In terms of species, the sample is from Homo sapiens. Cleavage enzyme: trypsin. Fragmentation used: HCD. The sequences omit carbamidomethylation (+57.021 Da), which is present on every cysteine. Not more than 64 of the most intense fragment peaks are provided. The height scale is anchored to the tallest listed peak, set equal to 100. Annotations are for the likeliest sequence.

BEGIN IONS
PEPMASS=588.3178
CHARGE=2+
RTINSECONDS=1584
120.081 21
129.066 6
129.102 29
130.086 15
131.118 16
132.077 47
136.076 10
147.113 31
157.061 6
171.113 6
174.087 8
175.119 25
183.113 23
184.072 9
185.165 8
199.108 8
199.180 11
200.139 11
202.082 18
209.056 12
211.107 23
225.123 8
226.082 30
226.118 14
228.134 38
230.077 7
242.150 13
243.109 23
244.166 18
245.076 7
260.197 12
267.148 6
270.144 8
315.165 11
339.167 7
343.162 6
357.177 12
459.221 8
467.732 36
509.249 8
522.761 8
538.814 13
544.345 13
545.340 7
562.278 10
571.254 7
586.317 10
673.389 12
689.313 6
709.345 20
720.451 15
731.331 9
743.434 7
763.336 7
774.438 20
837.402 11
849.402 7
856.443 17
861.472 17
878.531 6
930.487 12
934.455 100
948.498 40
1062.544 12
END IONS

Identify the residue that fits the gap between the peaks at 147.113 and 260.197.
The match is leucine or isoleucine (L/I): gap 113.084, residue mass 113.084.

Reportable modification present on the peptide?
None to report.

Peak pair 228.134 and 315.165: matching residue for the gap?
Gap of 87.031 observed, consistent with residue mass 87.032 for serine (S).

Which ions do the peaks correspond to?
147.113 is y1 | 260.197 is y2 | 544.345 is y5 | 673.389 is y6 | 774.438 is y7 | 861.472 is y8 | 948.498 is y9 | 1062.544 is y10 | 228.134 is b2 | 315.165 is b3 | 129.102 is y1-18 | 130.086 is y1-17 | 930.487 is y9-18 | 211.107 is b2-17 | 200.139 is a2

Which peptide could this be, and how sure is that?
1. LNSSTEANVIK	0.99
Probable second peptide in the scan: NQPQFQQMR (2+, m/z 588.78): 175.119 is y1 | 243.109 is b2 | 562.278 is y4 | 709.345 is y5 | 837.402 is y6 | 934.455 is y7